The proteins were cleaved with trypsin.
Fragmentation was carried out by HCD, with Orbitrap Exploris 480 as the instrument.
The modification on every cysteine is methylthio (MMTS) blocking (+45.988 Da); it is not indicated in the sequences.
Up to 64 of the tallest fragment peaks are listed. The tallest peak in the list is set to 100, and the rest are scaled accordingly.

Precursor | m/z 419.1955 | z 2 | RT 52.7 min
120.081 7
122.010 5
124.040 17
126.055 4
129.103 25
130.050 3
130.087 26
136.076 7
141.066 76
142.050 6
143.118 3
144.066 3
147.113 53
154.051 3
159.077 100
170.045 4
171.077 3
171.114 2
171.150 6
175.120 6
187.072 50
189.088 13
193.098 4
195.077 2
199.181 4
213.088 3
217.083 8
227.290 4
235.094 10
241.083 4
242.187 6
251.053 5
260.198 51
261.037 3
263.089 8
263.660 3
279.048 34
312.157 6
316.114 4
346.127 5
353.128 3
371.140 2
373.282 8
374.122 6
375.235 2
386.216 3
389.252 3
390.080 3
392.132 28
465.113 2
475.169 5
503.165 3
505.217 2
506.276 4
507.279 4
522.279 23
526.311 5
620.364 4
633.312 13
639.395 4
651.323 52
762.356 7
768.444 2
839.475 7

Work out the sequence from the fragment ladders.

The precursor sits at m/z 419.1955 with charge 2+, so the neutral mass is 836.376 Da.

The y ladder begins at 19.018 (water plus a proton) and is read from the C-terminus:
y1 147.113: +128.095 = K
y2 260.198: +113.085 = L/I
y3 373.282: +113.084 = L/I
y4 522.279: +148.997 = C(+45.99)
y5 651.323: +129.044 = E
Last y ion to whole peptide (MH+): 186.06 = a gap that may be W, or A + D, or E + G (this step gives no order)

b ions: N-terminus first, starting mass one proton (1.007):
b? 187.072: +186.065 = a gap that may be W, or A + D, or E + G (this step gives no order)
b? 316.114: +129.042 = E
b? 465.113: +148.999 = C(+45.99)
Taking water and the last b ion from MH+ leaves 354.26 = an unassigned stretch

What the steps support is [186.065]ECLLK; they leave the rest open. L stands for leucine or isoleucine, which have the same mass.

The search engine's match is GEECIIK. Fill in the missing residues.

GE accounts for the 186.065 gap (calc. 186.064).
The whole peptide comes to 836.377 Da, against 836.376 measured.

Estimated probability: 99%
Fragment annotation: 129.103 [y1-H2O], 130.087 [y1-NH3], 147.113 [y1], 159.077 [a2], 187.072 [b2], 235.094 [internal CI-CO], 242.187 [y2-H2O], 251.053 [internal EC-CO], 260.198 [y2], 261.037 [internal EC-H2O], 263.089 [internal CI], 279.048 [internal EC], 316.114 [b3], 373.282 [y3], 374.122 [internal ECI-H2O], 392.132 [internal ECI], 465.113 [b4], 505.217 [internal ECII], 522.279 [y4], 633.312 [y5-H2O], 651.323 [y5], 762.356 [y6-H2O]